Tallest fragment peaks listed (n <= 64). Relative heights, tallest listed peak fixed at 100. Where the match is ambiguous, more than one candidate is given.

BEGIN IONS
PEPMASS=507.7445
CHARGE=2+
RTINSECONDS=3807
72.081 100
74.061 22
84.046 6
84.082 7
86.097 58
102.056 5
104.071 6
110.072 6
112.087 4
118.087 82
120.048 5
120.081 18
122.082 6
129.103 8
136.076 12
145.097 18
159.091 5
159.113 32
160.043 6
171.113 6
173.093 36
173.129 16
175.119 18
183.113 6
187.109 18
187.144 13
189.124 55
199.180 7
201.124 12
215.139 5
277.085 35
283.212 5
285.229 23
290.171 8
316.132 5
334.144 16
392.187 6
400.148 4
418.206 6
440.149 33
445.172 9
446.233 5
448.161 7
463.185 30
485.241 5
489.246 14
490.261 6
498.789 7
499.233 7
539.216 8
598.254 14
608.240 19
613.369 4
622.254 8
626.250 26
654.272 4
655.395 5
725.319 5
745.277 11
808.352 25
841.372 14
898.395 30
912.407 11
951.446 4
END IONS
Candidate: SVM[+15.9949]EYVTAV, probability 99%
Formula: C44H71N9O16S; Calculated mass: 1013.4739 Da; Cleavages seen: 7 of 8; Protein: KAT8 regulatory NSL complex subunit 3 (KANSL3, Q9P2N6); Residues: 364-372; Species: Homo sapiens; Residues whose order the peaks leave open: S1-V2
Peak assignments: 72.081 [V immonium]; 74.061 [T immonium]; 84.046 [E-H2O immonium]; 102.056 [E immonium]; 118.087 [y1]; 136.076 [Y immonium]; 145.097 [int(TA-CO)]; 159.113 [a2]; 171.113 [y2-H2O]; 173.093 [int(TA)]; 173.129 [int(VT-CO)]; 183.113 [int(VT-H2O)]; 187.109 [b2]; 189.124 [y2]; 201.124 [int(VT)]; 277.085 [int(M[+15.9949]E)]; 290.171 [y3]; 316.132 [b3-H2O]; 334.144 [b3]; 440.149 [int(M[+15.9949]EY)]; 445.172 [b4-H2O]; 463.185 [b4]; 499.233 [p-NH3^2+]; 539.216 [int(VM[+15.9949]EY)]; 598.254 [a5]; 608.240 [b5-H2O]; 626.250 [b5]; 725.319 [b6]; 808.352 [b7-H2O]

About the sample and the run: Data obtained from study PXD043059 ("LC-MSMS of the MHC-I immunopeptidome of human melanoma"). Source species: Homo sapiens. The sample: extract: MHC class I immunoprecipitated peptides. Enzyme field: none; sample not digested. Data were collected on orbitrap.